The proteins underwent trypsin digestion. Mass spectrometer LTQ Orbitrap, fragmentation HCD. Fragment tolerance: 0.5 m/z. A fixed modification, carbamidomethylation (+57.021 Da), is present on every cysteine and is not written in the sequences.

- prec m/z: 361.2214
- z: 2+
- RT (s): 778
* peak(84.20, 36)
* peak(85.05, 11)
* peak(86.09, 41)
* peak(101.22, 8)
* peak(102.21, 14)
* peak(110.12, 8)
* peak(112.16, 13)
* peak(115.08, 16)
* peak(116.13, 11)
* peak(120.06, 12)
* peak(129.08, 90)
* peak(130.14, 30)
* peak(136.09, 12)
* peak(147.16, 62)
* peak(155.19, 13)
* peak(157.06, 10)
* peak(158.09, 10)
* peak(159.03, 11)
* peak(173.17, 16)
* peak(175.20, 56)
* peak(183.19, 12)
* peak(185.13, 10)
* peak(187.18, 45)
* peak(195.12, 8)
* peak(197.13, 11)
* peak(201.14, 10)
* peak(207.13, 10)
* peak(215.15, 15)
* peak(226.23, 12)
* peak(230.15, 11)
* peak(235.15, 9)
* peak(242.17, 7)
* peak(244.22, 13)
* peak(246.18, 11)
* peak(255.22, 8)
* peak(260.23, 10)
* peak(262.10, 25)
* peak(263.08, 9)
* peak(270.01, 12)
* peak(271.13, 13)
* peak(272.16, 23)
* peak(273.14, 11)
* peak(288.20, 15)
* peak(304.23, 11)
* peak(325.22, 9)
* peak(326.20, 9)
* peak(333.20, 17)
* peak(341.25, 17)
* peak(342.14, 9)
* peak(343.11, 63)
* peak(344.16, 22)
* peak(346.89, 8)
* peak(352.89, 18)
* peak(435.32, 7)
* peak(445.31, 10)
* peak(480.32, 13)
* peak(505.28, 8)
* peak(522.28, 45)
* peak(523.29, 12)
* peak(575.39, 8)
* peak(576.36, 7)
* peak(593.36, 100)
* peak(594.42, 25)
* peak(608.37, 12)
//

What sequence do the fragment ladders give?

The precursor ion at m/z 361.2214 carries charge 2+, so its neutral mass is 720.428 Da.

y ions in order from the C-terminus, measured from water plus a proton (19.018):
y1 147.16: +128.14 = K/Q
y2 244.22: +97.06 = P
y4 480.32: +236.10 = maybe H + V; order not shown
y5 593.36: +113.04 = L/I
Step from the last y ion to MH+: 128.08 = maybe K/Q, or A + G; order not shown

b series, read from the N-terminus, starting from a proton (1.007):
b ion 129.08: +128.07 = maybe K/Q, or A + G; order not shown
b ion 242.17: +113.09 = L/I
b ion 341.25: +99.08 = V
b ion 575.39: +234.14 = maybe A + Y, or F + S, or H + P, or M(+15.99) + S; order not shown
From the final b ion to the whole peptide (MH+ minus water): 128.03 = K/Q

From b 341.25, y 244.22 and the neutral mass: 136.97 = H

Together the steps give {128.07}LVHP(K/Q), with each open stretch written as its mass. Mass does not tell L from I, so L stands for either.

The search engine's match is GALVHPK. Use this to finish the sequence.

GA accounts for the 128.07 gap (calc. 128.059).
Peptide mass: 720.428 Da (calculated).

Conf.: 95%
Fragment assignments:
y5	593.36
b2	129.08
y1	147.16
imm. L/I	86.09
y5 M+1	594.42
b4	341.25
y2	244.22
y4	480.32
y2-H2O	226.23
imm. H	110.12
b6	575.39
b3	242.17